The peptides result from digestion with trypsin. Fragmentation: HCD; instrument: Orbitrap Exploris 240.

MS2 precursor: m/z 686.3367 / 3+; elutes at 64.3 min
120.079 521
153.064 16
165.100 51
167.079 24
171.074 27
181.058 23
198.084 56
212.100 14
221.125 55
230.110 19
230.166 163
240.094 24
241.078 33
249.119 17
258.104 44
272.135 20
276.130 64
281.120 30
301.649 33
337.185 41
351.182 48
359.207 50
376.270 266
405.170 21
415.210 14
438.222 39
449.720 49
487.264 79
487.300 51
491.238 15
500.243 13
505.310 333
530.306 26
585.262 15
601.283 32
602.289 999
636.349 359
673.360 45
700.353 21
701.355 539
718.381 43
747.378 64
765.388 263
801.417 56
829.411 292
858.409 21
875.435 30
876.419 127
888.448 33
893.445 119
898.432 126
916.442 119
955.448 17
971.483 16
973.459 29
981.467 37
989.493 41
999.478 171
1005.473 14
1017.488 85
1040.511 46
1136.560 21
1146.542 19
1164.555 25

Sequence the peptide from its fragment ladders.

The 3+ precursor ion, m/z 686.3367, has neutral mass 2055.988 Da.

y series (read from the C-terminus; start 19.018, water plus a proton):
y1 376.270: +357.252 = K(+229.16)
y2 505.310: +129.040 = E
y3 636.349: +131.039 = M
y4 765.388: +129.039 = E
y5 893.445: +128.057 = Q
y6 1040.511: +147.066 = F
MH+ minus the last y ion: 1016.48 = a gap of unknown composition

For the b series, read from the N-terminus and start from a proton (1.007):
b1 359.207: +358.200 = E with the terminal +229.16
b2 487.264: +128.057 = Q
b3 602.289: +115.025 = D
b4 701.355: +99.066 = V
b5 829.411: +128.056 = Q
b6 916.442: +87.031 = S
b7 1017.488: +101.046 = T
b8 1164.555: +147.067 = F

Calculated mass 2056.019 Da; matched peptide (+229.16)-EQDVQSTFQEMEK(+229.16).

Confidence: 99%
Explained peaks:
mz,ion
376.27,y_1+
505.31,y_2+
636.35,y_3+
765.39,y_4+
893.45,y_5+
1040.51,y_6+
359.21,b_1+
487.26,b_2+
602.29,b_3+
701.36,b_4+
829.41,b_5+
916.44,b_6+
1017.49,b_7+
1164.56,b_8+
487.30,y_2-H2O+
747.38,y_4-H2O+
875.44,y_5-H2O+
876.42,y_5-NH3+
438.22,y_5-H2O++
585.26,b_3-NH3+
898.43,b_6-H2O+
999.48,b_7-H2O+
1146.54,b_8-H2O+
673.36,a_4+
801.42,a_5+
888.45,a_6+
989.49,a_7+
1136.56,a_8+
221.13,int TF-CO
230.11,int QE-CO
240.09,int QE-H2O
249.12,int TF
258.10,int QE
276.13,int FQ
405.17,int FQE
120.08,imm F
230.17,cleaved tag